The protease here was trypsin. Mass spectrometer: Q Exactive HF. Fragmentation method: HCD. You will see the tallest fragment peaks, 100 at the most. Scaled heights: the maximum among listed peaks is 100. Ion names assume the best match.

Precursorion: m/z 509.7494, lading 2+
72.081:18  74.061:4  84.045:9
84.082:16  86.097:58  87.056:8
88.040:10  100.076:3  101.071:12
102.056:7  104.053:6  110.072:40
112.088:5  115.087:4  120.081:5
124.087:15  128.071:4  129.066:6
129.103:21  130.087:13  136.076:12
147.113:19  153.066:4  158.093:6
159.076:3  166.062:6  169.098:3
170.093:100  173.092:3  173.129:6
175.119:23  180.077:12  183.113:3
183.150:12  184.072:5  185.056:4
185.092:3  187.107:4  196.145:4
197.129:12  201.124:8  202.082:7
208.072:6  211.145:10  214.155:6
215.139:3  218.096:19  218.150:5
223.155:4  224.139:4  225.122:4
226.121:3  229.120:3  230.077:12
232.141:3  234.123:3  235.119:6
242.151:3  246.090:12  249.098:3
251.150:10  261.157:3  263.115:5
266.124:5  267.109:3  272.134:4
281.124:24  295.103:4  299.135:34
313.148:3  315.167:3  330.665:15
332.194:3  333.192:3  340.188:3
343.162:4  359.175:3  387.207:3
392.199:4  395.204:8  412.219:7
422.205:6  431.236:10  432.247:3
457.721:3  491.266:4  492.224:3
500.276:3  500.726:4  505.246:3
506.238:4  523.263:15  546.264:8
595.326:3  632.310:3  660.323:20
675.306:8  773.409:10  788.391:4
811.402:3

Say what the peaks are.
175.12,y1
232.14,y2
395.20,y3
523.26,y4
660.32,y5
330.67,y5^2
773.41,y6
387.21,y6^2
246.09,b2
359.18,b3
158.09,y1-NH3
506.24,y4-NH3
87.06,a1
218.10,a2
84.05,immonium Q-NH3
86.10,immonium L/I
101.07,immonium Q
104.05,immonium M
110.07,immonium H
112.09,immonium R-NH3
136.08,immonium Y

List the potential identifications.
NMLHQYGR
Confidence in the match: almost certain
Could also be: n/a
Probably co-isolated: NDLEDAANR, 2+, precursor 509.23. Ions: b2 230.08, b3 343.16, y4 431.24, y5 546.26, y6 675.31, y7 788.39